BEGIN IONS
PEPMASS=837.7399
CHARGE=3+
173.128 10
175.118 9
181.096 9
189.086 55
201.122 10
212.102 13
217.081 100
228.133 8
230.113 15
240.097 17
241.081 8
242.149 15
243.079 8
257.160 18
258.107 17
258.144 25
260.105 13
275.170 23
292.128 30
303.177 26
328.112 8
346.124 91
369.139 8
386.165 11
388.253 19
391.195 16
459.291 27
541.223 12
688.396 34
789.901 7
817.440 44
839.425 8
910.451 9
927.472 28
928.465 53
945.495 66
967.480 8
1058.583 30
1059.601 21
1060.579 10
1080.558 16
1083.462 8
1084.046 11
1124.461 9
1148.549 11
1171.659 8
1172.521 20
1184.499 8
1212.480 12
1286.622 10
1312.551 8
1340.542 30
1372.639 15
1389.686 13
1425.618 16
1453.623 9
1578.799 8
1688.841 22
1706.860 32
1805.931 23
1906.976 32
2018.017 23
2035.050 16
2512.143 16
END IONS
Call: SEEMQTVQQEQILQETQALQK + a sodium ion in place of a proton (+21.982 Da) (site open)
Match confidence: 90%
Source protein: Plectin (Plec, P30427) | Location: 2613-2633 | Measured neutral mass: 2510.198 Da
What each peak is:
275.170: y_2
388.253: y_3
459.291: y_4
688.396: y_6
817.440: y_7
945.495: y_8
1058.583: y_9
1171.659: y_10
1578.799: y_13
789.901: y_13²⁺
1706.860: y_14
1805.931: y_15
1906.976: y_16
2035.050: y_17
217.081: b_2
346.124: b_3
1212.480: b_10
1340.542: b_11
1453.623: b_12
257.160: y_2-H2O
258.144: y_2-NH3
928.465: y_8-NH3
1688.841: y_14-H2O
2018.017: y_17-NH3
328.112: b_3-H2O
189.086: a_2
1425.618: a_12
173.128: internal TV-CO
201.122: internal TV
212.102: internal QT-H2O
228.133: internal VQ
230.113: internal QT
240.097: internal QE-H2O
242.149: internal QI
258.107: internal QE
260.105: internal MQ

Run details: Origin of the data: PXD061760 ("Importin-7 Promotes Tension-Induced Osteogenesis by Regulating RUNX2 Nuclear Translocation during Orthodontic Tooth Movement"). Biological source: Rattus norvegicus. The enzyme used for digestion was trypsin. Instrument: Q Exactive. The peak lists were processed by MaxQuant, which moves fragments of known charge to their 1+ m/z.